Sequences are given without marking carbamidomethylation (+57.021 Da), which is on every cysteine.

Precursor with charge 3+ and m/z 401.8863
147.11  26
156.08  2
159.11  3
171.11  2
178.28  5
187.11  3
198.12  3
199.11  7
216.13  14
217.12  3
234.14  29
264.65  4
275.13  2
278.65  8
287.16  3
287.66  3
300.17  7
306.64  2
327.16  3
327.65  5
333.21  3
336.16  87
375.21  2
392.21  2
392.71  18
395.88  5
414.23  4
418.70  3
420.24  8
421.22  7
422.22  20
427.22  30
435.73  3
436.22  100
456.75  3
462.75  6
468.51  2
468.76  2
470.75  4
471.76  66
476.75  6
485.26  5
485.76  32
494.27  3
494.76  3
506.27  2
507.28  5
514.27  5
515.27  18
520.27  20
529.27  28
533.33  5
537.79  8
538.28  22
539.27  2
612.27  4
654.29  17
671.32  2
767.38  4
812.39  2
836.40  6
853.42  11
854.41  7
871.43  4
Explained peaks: {"y1": 147.11, "y2": 234.14, "y3": 333.21, "y4": 420.24, "y5": 533.33, "b4^2+": 278.65, "b5": 671.32, "b5^2+": 336.16, "b6^2+": 392.71, "b7": 871.43, "b7^2+": 436.22, "b8^2+": 485.76, "b9^2+": 529.27, "y2-H2O": 216.13, "y2-NH3": 217.12, "y9-H2O^2+": 515.27, "b4-NH3": 539.27, "b5-NH3": 654.29, "b5-H2O^2+": 327.16, "b5-NH3^2+": 327.65, "b6-NH3": 767.38, "b7-H2O": 853.42, "b7-NH3": 854.41, "b7-H2O^2+": 427.22, "b8-H2O^2+": 476.75, "b9-H2O^2+": 520.27, "parent-H2O^3+": 395.88, "SV-CO internal": 159.11, "SV internal": 187.11}
Peptide candidates:
1. RRNEDISVSK | 99%
Mods: none
Elemental formula: C48H86N18O18
Bond coverage: 6 of 9
Protein's organism: Homo sapiens
Observed mass: 1202.637 Da
Stretches of unproven order: R1-E4

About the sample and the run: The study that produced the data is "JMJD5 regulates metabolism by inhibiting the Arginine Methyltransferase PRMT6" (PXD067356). The study's record names Homo sapiens and Mus musculus. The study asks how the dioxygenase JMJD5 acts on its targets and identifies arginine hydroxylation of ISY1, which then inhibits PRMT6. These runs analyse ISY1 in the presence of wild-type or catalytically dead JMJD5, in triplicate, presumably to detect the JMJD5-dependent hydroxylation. Conditions of this sample: genotype: JMJD5 catalytically dead mutant. Proteins were subjected to digestion with trypsin. Instrument used: Orbitrap Fusion Lumos. Fragmentation used: HCD.